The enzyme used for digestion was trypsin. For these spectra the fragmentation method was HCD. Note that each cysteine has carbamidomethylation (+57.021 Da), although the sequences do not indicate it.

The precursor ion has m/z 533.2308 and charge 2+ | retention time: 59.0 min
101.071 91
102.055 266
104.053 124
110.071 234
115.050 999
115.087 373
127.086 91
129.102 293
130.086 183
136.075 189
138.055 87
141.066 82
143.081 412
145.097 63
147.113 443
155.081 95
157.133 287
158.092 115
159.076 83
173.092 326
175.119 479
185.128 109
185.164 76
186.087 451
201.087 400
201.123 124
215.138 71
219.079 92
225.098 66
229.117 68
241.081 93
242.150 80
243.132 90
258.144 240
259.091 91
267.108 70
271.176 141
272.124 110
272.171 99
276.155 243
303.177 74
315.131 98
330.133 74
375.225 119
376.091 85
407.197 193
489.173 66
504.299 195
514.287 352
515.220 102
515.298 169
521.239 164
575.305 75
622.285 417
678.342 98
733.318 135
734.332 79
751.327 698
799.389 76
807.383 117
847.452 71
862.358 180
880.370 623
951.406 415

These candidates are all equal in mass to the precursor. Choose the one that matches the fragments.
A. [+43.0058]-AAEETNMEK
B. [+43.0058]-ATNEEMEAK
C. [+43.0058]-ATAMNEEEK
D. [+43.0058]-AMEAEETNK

It's A: [+43.0058]-AAEETNMEK. Ion types: b and y; matched: 11 for A, 3 for B, 4 for C and 3 for D.

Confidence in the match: 99%
Marked peaks: 102.055 [imm E], 104.053 [imm M], 115.050 [b1], 129.102 [y1-H2O], 130.086 [y1-NH3], 147.113 [y1], 158.092 [a2], 173.092 [AE-CO internal], 186.087 [b2], 201.087 [AE internal], 241.081 [EE-H2O internal], 258.144 [y2-H2O], 259.091 [EE internal], 276.155 [y2], 315.131 [b3], 407.197 [y3], 521.239 [y4], 622.285 [y5], 733.318 [y6-H2O], 751.327 [y6], 862.358 [y7-H2O], 880.370 [y7], 951.406 [y8]